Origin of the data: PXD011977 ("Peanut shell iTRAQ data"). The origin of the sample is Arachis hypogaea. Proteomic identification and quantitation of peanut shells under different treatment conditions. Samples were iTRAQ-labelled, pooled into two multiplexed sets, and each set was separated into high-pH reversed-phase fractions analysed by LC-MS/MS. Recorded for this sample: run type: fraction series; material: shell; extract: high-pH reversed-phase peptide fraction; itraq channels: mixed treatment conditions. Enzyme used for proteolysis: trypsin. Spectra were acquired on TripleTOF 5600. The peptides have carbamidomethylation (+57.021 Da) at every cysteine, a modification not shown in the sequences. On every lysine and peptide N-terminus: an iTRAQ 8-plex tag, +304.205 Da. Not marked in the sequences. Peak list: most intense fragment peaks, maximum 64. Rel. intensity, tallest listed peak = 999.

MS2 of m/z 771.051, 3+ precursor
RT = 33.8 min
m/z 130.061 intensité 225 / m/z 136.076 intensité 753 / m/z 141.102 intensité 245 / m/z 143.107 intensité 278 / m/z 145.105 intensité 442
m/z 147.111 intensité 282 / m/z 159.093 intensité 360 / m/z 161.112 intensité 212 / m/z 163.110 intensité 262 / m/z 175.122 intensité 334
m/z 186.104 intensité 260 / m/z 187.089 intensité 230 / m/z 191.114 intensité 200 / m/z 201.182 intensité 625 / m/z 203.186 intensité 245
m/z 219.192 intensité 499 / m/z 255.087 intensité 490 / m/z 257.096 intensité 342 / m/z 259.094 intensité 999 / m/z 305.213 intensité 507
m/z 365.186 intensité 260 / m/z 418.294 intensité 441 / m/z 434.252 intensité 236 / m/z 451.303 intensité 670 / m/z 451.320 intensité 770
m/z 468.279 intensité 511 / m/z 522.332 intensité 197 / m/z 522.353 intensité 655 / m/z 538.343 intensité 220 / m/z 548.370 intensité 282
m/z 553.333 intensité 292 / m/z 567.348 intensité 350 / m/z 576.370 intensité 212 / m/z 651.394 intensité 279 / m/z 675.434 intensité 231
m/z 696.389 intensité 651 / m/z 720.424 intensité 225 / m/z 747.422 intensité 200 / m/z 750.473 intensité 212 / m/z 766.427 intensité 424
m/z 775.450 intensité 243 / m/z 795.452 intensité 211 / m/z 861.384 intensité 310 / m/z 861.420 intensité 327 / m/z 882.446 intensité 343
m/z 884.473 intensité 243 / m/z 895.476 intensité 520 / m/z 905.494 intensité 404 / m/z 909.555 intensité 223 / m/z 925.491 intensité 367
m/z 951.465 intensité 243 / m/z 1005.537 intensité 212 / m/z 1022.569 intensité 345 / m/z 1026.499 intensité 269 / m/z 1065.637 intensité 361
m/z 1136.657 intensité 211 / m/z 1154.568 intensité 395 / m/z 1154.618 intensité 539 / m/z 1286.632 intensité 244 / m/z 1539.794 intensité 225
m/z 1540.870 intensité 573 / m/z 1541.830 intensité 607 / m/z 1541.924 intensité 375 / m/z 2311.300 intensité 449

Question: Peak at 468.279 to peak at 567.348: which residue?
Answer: Measured gap 99.069 versus residue mass 99.068: a match to valine (V).

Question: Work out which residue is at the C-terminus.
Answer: Lysine, symbol K.

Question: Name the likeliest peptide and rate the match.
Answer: YVEWSANMMEDEAK
Conf.: very high

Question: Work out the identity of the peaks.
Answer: 136.076: Y immonium, 159.093: W immonium, 305.213: whole tag, 451.320: y1, 468.279: b1, 522.353: y2, 567.348: b2, 651.394: y3, 696.389: b3, 766.427: y4, 895.476: y5, 1026.499: y6, 1154.568: b7

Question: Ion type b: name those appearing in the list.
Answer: b1, b2, b3 and b7.

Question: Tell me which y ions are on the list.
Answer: y1, y2, y3, y4, y5 and y6.

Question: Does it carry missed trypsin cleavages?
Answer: None.

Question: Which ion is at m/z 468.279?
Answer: Peak at m/z 468.279, assigned b1: the first residue (Y), charge 1+.